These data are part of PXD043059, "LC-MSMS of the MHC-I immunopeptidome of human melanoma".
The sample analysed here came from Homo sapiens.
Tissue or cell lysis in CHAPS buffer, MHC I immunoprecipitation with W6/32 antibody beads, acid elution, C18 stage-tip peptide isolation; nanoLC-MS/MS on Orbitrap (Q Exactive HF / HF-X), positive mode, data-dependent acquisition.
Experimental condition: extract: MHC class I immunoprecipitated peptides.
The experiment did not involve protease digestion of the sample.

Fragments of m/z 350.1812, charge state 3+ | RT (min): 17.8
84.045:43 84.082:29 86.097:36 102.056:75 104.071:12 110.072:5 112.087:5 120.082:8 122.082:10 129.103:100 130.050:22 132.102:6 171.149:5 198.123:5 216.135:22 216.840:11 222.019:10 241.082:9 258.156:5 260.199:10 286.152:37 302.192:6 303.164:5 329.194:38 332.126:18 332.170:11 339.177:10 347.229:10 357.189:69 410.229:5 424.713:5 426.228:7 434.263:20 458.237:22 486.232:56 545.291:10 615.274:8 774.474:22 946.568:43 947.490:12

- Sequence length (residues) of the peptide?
  It contains 9 residues.

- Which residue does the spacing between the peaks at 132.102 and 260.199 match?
  The observed gap, 128.097, agrees with the residue mass of lysine (K), 128.095.

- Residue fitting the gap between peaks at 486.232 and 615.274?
  The gap amounts to 129.042; the matching residue is glutamate (E) at residue mass 129.043.

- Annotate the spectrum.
  102.056 immonium E; 357.189 b3+; 486.232 b4+; 84.045 immonium E-H2O; 329.194 a3+; 286.152 b2+; 86.097 immonium L/I; 84.082 immonium K-NH3; 458.237 a4+; 434.263 y4+; 339.177 b3-H2O+; 260.199 y2+; 347.229 y3+; 545.291 y5-H2O+; 615.274 b5+; 132.102 y1+; 303.164 int SSK; 258.156 a2+; 112.087 immonium R-NH3

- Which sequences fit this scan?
  REAEESSKI (0.99)

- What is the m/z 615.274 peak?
  m/z 615.274 corresponds to b5+, i.e. the first 5 residues (REAEE), charge 1+.

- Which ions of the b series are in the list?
  b2, b3, b4 and b5.

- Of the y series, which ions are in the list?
  y1, y2, y3 and y4.

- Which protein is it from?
  Signal recognition particle receptor subunit alpha (SRPRA, P08240), residues 122 to 130.